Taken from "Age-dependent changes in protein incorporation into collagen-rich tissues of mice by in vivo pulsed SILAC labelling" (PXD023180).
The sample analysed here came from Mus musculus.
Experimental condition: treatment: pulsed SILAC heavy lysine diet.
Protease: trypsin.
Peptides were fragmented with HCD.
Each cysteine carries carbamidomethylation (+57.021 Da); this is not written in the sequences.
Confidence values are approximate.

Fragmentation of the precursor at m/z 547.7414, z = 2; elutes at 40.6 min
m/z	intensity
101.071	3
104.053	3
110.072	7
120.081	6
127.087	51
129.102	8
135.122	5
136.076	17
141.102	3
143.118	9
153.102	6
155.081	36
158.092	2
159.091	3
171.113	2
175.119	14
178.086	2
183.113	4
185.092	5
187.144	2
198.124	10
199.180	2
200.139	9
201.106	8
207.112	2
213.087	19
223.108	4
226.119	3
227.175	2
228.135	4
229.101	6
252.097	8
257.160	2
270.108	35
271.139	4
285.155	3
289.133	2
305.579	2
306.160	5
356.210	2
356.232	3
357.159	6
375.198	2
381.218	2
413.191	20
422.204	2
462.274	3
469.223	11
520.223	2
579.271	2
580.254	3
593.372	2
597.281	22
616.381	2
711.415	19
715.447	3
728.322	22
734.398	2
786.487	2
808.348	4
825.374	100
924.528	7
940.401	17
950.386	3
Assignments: {"175.119": "y1", "306.160": "y2", "469.223": "y3", "597.281": "y4", "728.322": "y5", "825.374": "y6", "413.191": "y6^2+", "940.401": "y7", "155.081": "b2", "270.108": "b3", "158.092": "y1-17", "289.133": "y2-17", "579.271": "y4-18", "580.254": "y4-17", "808.348": "y6-17", "252.097": "b3-18", "127.087": "a2", "185.092": "internal PD-28", "201.106": "internal PM-28", "213.087": "internal PD", "229.101": "internal PM", "357.159": "internal PMQ", "520.223": "internal PMQY", "101.071": "immonium Q", "104.053": "immonium M", "136.076": "immonium Y"}
Candidate: GPDPMQYMR - near certain, 99%
Modifications: none | Calculated mass: 1093.4685 Da | Precursor error: -0.2 ppm | Share of listed intensity explained: 73% | Bond coverage: 7 of 8 | Observed mass: 1093.468 Da | Stretches of unproven order: G1-P2